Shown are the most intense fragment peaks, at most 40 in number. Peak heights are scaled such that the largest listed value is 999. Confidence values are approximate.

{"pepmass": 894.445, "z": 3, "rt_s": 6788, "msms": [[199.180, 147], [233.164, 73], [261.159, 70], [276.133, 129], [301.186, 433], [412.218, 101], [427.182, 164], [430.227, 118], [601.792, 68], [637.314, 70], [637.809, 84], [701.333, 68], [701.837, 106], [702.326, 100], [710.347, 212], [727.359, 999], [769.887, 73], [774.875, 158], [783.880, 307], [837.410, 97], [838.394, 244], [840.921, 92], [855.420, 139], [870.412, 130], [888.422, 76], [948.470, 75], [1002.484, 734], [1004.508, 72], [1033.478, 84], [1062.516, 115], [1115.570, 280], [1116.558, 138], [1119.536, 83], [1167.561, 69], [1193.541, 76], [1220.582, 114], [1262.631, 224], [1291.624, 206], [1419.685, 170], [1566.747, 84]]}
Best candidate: LLSESRDFNGTAQFLFQPAEEPGK
Chance of being right: 99%
Other possibilities: none
Modifications: none; Theoretical neutral mass: 2680.3133 Da; Explained intensity: 87%; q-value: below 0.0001; From protein: Amidohydrolase (CLOSTASPAR_05263, C0D7L6); Protein positions: 110-133; Taxon: [Clostridium] asparagiforme; Precursor neutral mass: 2680.313 Da; Residues whose order the peaks leave open: L1-F8, P18-E20, P22-K24
Identified fragments: 199.180 [a2], 233.164 [internal FL-CO], 261.159 [internal FL], 276.133 [internal QF], 301.186 [y3], 412.218 [y4-H2O], 427.182 [internal PAEE], 430.227 [y4], 601.792 [b11-H2O++], 637.314 [b12-H2O++], 637.809 [b12-NH3++], 701.333 [b13-H2O++], 701.837 [b13-NH3++], 710.347 [b13++], 727.359 [y7], 774.875 [b14-H2O++], 783.880 [b14++], 837.410 [y8-H2O], 838.394 [y8-NH3], 855.420 [y8], 948.470 [b8], 1002.484 [y9], 1062.516 [b9], 1115.570 [y10], 1119.536 [b10], 1220.582 [b11], 1262.631 [y11], 1291.624 [b12], 1419.685 [b13], 1566.747 [b14]

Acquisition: Conditions of this sample: material: cell lysate; treatment: vehicle (DMSO); time: 4 h. The peptides result from digestion with trypsin. The peptides were measured on Orbitrap Fusion.